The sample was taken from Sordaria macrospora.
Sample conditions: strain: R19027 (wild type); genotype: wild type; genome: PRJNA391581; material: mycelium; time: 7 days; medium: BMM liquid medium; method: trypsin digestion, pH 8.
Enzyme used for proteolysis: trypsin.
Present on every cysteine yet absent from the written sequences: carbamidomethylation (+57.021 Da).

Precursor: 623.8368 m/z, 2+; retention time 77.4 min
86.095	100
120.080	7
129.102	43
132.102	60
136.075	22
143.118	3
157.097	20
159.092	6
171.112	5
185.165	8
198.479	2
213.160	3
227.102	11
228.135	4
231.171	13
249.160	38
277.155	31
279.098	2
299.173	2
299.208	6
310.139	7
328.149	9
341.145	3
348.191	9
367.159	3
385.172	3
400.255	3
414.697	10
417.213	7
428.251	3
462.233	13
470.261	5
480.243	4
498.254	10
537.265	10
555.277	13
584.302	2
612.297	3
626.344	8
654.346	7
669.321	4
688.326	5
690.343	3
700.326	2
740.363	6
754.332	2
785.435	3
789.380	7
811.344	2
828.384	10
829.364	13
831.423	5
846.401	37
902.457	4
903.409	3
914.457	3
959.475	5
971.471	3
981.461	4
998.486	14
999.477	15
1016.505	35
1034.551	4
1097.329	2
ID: YLANPETGLGVL
Estimated probability: 0.99
Elemental formula: C57H91N13O18
Theoretical neutral mass: 1245.6605 Da
Error: -1.2 ppm
Explained intensity: 80%
Backbone bonds with an ion: 9 of 11
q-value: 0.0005
Observed mass: 1245.659 Da
Fragment assignments:
y1	132.102
y2	231.171
y8	785.435
b2	277.155
b3	348.191
b4	462.233
b6	688.326
b7	789.380
b8	846.401
b9	959.475
b10	1016.505
y2-H2O	213.160
b8-H2O	828.384
b8-NH3	829.364
b10-H2O	998.486
b10-NH3	999.477
a2	249.160
int. GV-CO	129.102
int. GL-CO	143.118
int. GV	157.097
int. GL	171.112
int. PE	227.102
int. GLG	228.135
int. LAN	299.173
int. PET-H2O	310.139
int. PET	328.149
int. NPE	341.145
int. PETG	385.172
int. PETGL	498.254
int. PETGLG	555.277
imm L/I	86.095
imm Y	136.075